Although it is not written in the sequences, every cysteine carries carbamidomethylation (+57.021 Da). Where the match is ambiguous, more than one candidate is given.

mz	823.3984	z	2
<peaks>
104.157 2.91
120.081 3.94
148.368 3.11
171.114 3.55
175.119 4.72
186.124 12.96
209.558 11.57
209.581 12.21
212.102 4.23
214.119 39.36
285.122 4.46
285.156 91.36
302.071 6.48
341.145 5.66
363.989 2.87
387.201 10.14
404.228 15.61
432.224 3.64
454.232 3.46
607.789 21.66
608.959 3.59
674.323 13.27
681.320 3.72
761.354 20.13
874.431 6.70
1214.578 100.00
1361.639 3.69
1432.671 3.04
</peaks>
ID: VNAFPNELSGGEQQR (prob. 99%)
Formula: C69H108N22O25; Precursor error: -2.0 ppm; Matched intensity: 85%; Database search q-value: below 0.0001; Species: Liquorilactobacillus hordei; Measured neutral mass: 1644.782 Da; Order taken from the database: V1-N2, P5-E7, G10-Q14
Annotated peaks: y11 at 1214.578 | b3 at 285.156 | b2 at 214.119 | y11++ at 607.789 | y7 at 761.354 | a4 at 404.228 | y6 at 674.323 | a2 at 186.124 | y8 at 874.431 | PNE internal at 341.145 | y1 at 175.119 | PN internal at 212.102 | immonium F at 120.081 | y12++ at 681.320 | y12 at 1361.639 | b4 at 432.224 | PNEL internal at 454.232 | y13 at 1432.671

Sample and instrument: Label-free proteomics of water kefir lactic acid bacteria (Lactobacillus nagelii and Lactobacillus hordei) grown alone or in co-culture with Saccharomyces cerevisiae, to predict metabolic exchange between bacteria and yeast. Cultures were grown in water kefir medium for 10 h in triplicate; this dataset holds a single-culture L. hordei run. Conditions of this sample: organism: Liquorilactobacillus hordei; strain: TMW 1.1822; material: whole culture cells; treatment: none (single culture); time: 10 hour; medium: water kefir medium. Digestion of the proteins employed trypsin. Setup: Q Exactive HF, HCD.